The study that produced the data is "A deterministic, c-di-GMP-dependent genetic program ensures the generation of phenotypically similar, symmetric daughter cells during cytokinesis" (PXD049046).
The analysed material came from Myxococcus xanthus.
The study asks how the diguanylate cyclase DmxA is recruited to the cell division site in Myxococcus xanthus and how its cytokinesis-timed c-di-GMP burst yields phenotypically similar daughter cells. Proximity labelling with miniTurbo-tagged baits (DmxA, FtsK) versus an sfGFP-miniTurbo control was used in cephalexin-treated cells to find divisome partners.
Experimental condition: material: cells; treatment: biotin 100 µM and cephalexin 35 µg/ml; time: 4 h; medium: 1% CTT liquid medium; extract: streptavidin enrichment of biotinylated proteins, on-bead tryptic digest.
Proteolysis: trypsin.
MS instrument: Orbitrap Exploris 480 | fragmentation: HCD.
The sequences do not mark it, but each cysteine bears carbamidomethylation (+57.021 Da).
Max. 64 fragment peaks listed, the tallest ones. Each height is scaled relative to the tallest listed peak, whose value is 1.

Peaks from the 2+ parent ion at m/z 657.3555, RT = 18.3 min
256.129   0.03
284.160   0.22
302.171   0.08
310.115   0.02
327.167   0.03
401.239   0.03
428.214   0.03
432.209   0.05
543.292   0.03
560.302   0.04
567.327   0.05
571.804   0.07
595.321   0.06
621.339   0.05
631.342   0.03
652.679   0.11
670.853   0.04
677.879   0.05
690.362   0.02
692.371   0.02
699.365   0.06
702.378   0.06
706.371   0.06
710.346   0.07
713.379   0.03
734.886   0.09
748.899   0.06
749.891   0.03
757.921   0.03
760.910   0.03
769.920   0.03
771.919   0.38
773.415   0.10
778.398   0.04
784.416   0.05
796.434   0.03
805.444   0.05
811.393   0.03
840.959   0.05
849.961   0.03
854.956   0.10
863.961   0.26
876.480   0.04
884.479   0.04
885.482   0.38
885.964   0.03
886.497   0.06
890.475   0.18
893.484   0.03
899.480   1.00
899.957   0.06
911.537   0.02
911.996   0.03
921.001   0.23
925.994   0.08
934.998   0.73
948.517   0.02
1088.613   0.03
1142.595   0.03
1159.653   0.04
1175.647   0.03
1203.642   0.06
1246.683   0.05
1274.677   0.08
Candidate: VEAGAALIEVDAR (90%)
Molecular formula: C56H96N16O20
Monoisotopic mass: 1312.6987 Da
Precursor mass error: -1.7 ppm
Explained intensity: 3%
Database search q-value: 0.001
Peak assignments: [(428.214, "b5"), (543.292, "y11^2+"), (702.378, "y6"), (886.497, "y8")]